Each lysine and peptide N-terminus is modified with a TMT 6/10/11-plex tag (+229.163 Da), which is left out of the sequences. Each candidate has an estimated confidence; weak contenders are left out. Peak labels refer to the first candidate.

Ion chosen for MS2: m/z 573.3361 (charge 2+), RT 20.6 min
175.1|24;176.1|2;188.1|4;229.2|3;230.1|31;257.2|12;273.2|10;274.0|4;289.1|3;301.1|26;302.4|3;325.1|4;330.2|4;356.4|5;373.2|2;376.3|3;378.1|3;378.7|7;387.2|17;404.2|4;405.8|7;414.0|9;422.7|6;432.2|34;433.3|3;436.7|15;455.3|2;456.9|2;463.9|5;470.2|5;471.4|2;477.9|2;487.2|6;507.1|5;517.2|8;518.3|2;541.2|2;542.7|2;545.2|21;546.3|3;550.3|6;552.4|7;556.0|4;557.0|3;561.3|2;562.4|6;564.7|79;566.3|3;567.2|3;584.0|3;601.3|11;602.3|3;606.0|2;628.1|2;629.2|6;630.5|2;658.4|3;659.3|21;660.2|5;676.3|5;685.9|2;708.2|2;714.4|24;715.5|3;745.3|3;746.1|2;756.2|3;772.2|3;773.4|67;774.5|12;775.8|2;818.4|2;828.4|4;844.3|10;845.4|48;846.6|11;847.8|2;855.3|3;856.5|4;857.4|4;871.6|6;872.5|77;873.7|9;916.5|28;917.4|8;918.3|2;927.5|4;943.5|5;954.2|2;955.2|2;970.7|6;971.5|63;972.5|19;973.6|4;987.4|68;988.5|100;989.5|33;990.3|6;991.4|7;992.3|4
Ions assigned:
175.1,y1 +R
373.2,y3 +VV
487.2,y4 +N
601.3,y5 +N
714.4,y6 +L
845.4,y7 +M
301.1,b1 +A
432.2,b2 +M
545.2,b3 +L
659.3,b4 +N
773.4,b5 +N
872.5,b6 +V
971.5,b7 +V
257.2,y2-17
470.2,y4-17
828.4,y7-17
273.2,a1
404.2,a2
564.7,prec-18^2
433.3,b2 isotope
546.3,b3 isotope
602.3,y5 isotope
660.2,b4 isotope
715.5,y6 isotope
774.5,b5 isotope
846.6,y7 isotope
972.5,b7 isotope
Candidate: AMLNNVVR
Estimated confidence: 99%
Alternatives: -
PTMs: only the fixed ones
Theoretical neutral mass: 1144.6590 Da
Precursor error: -1.1 ppm
Explained intensity: 52%
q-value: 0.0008
Source protein: Protein HTATIP2 (HTATIP2, Q9BUP3)
Order taken from the database: none

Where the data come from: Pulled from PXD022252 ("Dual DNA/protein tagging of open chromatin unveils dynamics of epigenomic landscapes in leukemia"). The biological source of the sample is Homo sapiens. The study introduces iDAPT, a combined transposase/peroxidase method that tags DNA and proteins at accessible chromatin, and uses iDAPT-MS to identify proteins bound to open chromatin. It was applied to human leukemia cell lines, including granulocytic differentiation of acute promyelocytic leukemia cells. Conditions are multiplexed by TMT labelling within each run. Protein cleavage by trypsin. For these measurements the instrument was LTQ Orbitrap and fragmentation was done by CID. MS2 resolution: low (0.5 m/z tolerance).